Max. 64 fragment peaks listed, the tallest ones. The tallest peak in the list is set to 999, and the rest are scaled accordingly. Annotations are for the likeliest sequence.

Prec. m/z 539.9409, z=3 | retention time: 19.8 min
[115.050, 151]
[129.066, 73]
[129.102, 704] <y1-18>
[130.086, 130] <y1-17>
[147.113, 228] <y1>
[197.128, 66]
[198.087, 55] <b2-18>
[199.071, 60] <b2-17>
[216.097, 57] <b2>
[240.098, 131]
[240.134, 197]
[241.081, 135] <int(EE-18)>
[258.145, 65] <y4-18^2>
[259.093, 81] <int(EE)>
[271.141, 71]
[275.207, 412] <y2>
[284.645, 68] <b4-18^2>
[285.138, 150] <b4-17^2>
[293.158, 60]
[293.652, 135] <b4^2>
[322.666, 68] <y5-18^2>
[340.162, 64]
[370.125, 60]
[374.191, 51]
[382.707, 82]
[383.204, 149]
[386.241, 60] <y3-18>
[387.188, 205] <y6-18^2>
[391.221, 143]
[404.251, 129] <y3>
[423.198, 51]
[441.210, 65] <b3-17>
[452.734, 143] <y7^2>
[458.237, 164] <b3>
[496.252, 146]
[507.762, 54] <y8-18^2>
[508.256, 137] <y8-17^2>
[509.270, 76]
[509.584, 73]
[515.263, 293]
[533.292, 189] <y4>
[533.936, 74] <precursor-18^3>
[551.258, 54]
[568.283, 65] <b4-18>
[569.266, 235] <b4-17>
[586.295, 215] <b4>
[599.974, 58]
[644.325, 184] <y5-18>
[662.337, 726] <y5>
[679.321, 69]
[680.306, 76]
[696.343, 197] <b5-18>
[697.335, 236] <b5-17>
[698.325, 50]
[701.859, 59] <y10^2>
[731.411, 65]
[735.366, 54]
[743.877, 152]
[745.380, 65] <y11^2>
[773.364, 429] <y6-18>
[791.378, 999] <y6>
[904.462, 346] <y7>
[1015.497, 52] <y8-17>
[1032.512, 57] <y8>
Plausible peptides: {"QSK(+114.04)QQLEEEEKK": "firm"}
PTMs: a diglycine remnant of ubiquitin on K3 | Theoretical neutral mass: 1616.8006 Da | Explained intensity: 75% | Backbone bonds with an ion: 11 of 11 | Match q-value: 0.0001 | Protein's organism: Mus musculus | Order taken from the database: none

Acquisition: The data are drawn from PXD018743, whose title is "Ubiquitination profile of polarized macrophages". The specimen is from Mus musculus. Recorded for this sample: material: macrophages; treatment: interleukin-4; extract: K-ε-GG ubiquitin remnant peptide enrichment. The protein sample was treated with trypsin for digestion. Tandem mass spectra were obtained on Q Exactive by means of HCD fragmentation.